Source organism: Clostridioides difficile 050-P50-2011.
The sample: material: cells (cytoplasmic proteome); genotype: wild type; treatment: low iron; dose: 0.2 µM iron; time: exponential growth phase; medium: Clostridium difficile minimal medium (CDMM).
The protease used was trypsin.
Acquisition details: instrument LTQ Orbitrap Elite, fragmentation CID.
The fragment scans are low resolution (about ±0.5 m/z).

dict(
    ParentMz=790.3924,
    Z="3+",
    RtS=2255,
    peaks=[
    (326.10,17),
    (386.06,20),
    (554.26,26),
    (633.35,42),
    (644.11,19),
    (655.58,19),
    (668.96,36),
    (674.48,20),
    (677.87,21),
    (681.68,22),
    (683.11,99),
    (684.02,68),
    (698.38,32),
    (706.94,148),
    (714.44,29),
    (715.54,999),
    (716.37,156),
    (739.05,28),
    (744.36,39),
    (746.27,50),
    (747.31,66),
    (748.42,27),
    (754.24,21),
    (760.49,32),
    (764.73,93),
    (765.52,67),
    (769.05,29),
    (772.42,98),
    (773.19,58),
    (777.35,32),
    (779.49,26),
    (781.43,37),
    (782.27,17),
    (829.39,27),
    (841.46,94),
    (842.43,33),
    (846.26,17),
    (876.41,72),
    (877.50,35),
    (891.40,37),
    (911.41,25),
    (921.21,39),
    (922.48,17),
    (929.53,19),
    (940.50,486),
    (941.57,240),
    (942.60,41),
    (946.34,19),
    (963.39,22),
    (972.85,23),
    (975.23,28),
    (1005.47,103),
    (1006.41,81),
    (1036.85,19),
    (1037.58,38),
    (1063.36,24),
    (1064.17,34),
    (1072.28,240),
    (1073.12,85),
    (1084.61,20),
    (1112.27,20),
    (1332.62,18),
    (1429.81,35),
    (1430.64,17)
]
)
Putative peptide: ILASNKDVVPNNVEENNEQDK, 0.99
Modified residues: none
Calculated mass: 2368.1506 Da
Precursor error: +2.0 ppm
Share of listed intensity explained: 61%
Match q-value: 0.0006
Observed mass: 2368.155 Da
Residues whose order the peaks leave open: A3-V8, N11-V13, N16-K21
Ion assignments:
683.11: b(13)²⁺
714.44: a(7)
715.54: y(12)²⁺
747.31: y(6)
748.42: y(6) M+1
764.73: y(13)²⁺
841.46: b(8)
842.43: b(8) M+1
876.41: y(7)
877.50: y(7) M+1
940.50: b(9)
941.57: b(9) M+1
1005.47: y(8)
1006.41: y(8) M+1
1037.58: b(10)
1072.28: y(19)²⁺
1332.62: y(11)